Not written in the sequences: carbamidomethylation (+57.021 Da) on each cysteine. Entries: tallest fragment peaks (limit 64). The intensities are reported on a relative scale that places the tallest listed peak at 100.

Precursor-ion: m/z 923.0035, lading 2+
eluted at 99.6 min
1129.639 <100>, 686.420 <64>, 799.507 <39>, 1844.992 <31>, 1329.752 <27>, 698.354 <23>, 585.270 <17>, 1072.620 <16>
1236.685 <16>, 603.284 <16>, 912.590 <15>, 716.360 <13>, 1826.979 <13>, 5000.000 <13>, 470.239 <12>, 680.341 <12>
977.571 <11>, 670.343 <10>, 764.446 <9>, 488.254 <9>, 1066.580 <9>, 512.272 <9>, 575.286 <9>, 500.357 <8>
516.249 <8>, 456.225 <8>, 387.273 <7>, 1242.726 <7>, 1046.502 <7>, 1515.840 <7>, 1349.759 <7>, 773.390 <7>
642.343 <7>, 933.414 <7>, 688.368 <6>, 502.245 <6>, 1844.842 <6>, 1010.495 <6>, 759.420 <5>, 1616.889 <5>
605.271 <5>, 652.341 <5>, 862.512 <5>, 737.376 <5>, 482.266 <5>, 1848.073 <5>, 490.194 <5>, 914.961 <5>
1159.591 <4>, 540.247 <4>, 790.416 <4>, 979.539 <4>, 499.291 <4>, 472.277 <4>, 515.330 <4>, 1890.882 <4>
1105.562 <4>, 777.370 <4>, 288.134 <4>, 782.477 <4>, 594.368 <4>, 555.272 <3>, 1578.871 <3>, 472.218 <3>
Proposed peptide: LDTWSIGCILGELIVR - 0.99
Elemental formula: C83H137N21O24S; Calculated mass: 1843.9866 Da; Precursor error: +3.2 ppm; Share of listed intensity explained: 66%; Cleavages seen: 11 of 15; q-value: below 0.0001; Observed mass: 1843.992 Da; Order not fixed by the main ion series: L1-D2, G11-E12, I14-R16
Matched peaks:
int(TW): 288.134
y3: 387.273
a4: 488.254
int(DTWS): 490.194
y4: 500.357
b4: 516.249
a5: 575.286
b5-18: 585.270
b5: 603.284
y6: 686.420
a6: 688.368
b6-18: 698.354
b6: 716.360
b7: 773.390
y7-17: 782.477
y7: 799.507
y8: 912.590
b8: 933.414
b9: 1046.502
y9: 1072.620
y10: 1129.639
b10: 1159.591
y11: 1242.726
y12: 1329.752
y13: 1515.840
y14: 1616.889
p: 1844.992

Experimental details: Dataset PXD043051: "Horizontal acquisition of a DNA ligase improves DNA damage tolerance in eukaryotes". Taxonomy: Adineta vaga. Experimental condition: material: whole animal soluble protein extract. Protein cleavage by trypsin. Data acquired on timsTOF Pro.